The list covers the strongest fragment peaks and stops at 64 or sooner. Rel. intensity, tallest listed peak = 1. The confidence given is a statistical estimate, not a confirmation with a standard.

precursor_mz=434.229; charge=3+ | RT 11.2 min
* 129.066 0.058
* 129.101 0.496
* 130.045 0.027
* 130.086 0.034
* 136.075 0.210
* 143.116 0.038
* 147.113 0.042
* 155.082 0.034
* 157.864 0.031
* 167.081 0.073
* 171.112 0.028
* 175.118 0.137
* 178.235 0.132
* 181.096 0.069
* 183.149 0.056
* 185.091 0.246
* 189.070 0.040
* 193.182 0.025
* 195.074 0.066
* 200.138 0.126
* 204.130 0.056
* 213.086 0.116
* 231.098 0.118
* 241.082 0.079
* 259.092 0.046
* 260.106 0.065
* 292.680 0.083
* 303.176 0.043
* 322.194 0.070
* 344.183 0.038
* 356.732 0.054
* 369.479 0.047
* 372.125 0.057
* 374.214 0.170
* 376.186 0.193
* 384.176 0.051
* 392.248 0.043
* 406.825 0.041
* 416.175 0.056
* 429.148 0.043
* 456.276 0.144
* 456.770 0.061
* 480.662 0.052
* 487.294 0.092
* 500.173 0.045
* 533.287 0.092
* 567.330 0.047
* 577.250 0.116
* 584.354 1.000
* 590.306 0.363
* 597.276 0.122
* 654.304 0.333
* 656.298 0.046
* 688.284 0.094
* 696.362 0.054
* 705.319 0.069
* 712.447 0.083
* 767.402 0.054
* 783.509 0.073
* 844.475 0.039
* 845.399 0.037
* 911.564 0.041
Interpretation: EEMGAAKPLAGAR, probability 99%
Mods: none
Elemental formula: C54H93N17O18S
Calculated monoisotopic mass: 1299.6605 Da
Bond coverage: 9 of 12
From protein: Uncharacterized protein (I4F81_007219, A0ACC3C397)
Position in protein: 50-62
Residues the ladder does not order: G4-A5, G11-A12
Fragment assignments:
| m/z | ion |
|---|---|
| 175.12 | y1 |
| 303.18 | y3 |
| 374.21 | y4 |
| 487.29 | y5 |
| 584.35 | y6 |
| 292.68 | y6^2+ |
| 712.45 | y7 |
| 356.73 | y7^2+ |
| 392.25 | y8^2+ |
| 456.28 | y10^2+ |
| 259.09 | b2 |
| 567.33 | y6-NH3 |
| 241.08 | b2-H2O |
| 372.13 | b3-H2O |
| 429.15 | b4-H2O |
| 500.17 | b5-H2O |
| 231.10 | a2 |
| 260.11 | int MGA |

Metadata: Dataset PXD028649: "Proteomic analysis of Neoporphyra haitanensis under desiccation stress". In terms of species, the sample is from Pyropia haitanensis. Sample details: material: thalli; treatment: hydrated (control). The proteins were cleaved with trypsin. Spectra were acquired by HCD fragmentation; the instrument was Orbitrap Fusion Lumos.